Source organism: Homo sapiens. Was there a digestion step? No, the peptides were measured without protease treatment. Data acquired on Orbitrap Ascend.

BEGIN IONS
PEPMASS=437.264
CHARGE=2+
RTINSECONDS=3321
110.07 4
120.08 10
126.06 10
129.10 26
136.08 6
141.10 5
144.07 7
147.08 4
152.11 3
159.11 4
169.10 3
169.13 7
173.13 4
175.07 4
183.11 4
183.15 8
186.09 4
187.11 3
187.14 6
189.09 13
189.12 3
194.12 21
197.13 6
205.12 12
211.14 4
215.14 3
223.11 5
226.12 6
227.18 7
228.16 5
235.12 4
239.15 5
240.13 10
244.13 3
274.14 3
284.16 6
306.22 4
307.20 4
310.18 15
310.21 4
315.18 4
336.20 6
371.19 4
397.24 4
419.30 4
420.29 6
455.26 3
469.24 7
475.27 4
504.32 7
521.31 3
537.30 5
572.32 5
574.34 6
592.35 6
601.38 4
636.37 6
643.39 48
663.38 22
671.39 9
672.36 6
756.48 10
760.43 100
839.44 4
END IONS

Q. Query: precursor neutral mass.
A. 872.513 Da, obtained as 2 × (m/z − 1.00728).

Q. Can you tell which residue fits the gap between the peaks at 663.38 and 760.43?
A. Spacing 97.05 -> proline (P), residue mass 97.05.

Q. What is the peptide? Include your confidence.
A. LPAAKGFVA
Probability: 0.99

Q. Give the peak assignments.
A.
- 760.43: y8
- 663.38: y7
- 240.13: int(PAA)
- 120.08: F immonium
- 183.15: a2
- 592.35: y6
- 572.32: int(PAAKGF)
- 211.14: b2
- 189.12: y2
- 521.31: y5

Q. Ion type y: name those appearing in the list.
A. y2, y5, y6, y7 and y8.